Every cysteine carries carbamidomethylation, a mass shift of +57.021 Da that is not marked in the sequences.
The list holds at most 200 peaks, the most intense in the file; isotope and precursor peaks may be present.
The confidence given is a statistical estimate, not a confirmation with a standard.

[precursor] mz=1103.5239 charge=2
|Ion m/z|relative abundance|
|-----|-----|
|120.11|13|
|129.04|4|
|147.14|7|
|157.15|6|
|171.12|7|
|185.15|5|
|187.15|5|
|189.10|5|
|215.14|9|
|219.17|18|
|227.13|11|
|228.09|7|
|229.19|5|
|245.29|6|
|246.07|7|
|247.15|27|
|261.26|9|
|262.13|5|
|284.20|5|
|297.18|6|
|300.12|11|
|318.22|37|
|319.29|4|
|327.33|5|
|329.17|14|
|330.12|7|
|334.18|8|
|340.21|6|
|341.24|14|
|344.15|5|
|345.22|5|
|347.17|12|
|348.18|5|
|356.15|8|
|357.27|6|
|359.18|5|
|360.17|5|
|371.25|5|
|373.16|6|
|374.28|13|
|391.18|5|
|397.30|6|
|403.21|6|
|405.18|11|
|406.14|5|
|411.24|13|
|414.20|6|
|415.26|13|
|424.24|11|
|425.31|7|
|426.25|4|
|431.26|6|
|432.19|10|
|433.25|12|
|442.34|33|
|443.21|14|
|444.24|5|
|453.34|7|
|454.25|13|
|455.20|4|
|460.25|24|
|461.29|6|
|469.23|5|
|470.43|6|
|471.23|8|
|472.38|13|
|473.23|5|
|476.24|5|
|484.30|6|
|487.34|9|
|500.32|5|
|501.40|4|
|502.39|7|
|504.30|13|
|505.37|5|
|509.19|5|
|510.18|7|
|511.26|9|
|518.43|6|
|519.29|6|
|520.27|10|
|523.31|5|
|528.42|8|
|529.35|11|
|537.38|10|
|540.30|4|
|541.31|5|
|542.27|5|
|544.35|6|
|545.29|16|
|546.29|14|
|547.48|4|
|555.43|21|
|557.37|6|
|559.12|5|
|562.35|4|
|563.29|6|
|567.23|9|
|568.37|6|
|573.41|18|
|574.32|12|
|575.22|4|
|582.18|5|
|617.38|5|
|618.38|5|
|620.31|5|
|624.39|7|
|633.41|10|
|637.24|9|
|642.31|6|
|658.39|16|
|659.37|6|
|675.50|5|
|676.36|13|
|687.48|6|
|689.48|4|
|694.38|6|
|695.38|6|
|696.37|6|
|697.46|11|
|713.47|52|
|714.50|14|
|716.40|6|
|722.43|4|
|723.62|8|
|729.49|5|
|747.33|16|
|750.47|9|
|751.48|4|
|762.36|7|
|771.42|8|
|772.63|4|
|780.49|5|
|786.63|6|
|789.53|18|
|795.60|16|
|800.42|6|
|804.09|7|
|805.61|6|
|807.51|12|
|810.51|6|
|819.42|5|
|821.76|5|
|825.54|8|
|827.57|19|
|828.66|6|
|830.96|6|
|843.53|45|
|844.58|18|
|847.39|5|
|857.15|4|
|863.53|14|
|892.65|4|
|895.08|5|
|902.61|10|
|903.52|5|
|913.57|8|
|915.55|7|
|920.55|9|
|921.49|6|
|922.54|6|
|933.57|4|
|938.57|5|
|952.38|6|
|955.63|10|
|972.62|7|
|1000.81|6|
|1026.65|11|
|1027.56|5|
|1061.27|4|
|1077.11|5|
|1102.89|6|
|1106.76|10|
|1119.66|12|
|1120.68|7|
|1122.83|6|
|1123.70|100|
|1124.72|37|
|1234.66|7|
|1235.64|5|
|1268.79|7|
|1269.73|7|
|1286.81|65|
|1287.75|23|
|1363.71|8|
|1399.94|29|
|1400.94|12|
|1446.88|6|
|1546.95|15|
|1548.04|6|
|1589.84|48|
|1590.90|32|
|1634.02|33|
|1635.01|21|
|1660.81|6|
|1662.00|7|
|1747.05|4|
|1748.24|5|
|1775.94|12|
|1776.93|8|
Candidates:
#1 FVAIDAPEEDFEPLLEEDK [99%]
Modified residues: none; Chemical formula: C100H148N20O36; Calculated monoisotopic mass: 2205.0365 Da; Backbone bonds with an ion: 11 of 18; Protein: Heat shock protein 75, putative (TGME49_292920, A0A125YFW3); Protein positions: 636-654; Residues whose order the peaks leave open: F1-V2, E8-D10, F11-L14, E17-D18
Annotated peaks: 147.14 [y1] | 219.17 [a2] | 247.15 [b2] | 318.22 [b3] | 374.28 [y3-NH3] | 391.18 [y3] | 431.26 [b4] | 518.43 [a5] | 520.27 [y4] | 528.42 [b5-H2O] | 529.35 [b5-NH3] | 617.38 [b6] | 633.41 [y5] | 697.46 [b7-NH3] | 714.50 [b7] | 795.60 [y13^2] | 843.53 [y7 or b8] | 1119.66 [y9] | 1120.68 [y9 isotope] | 1589.84 [y13] | 1590.90 [y13 isotope] | 1660.81 [y14] | 1662.00 [y14 isotope] | 1775.94 [y15] | 1776.93 [y15 isotope]

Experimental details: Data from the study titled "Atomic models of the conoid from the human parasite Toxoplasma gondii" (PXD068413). The sample was obtained from Toxoplasma gondii. The digest was prepared with trypsin. Tandem mass spectra were obtained on Orbitrap Eclipse. Fragment m/z values are accurate only to about 0.5.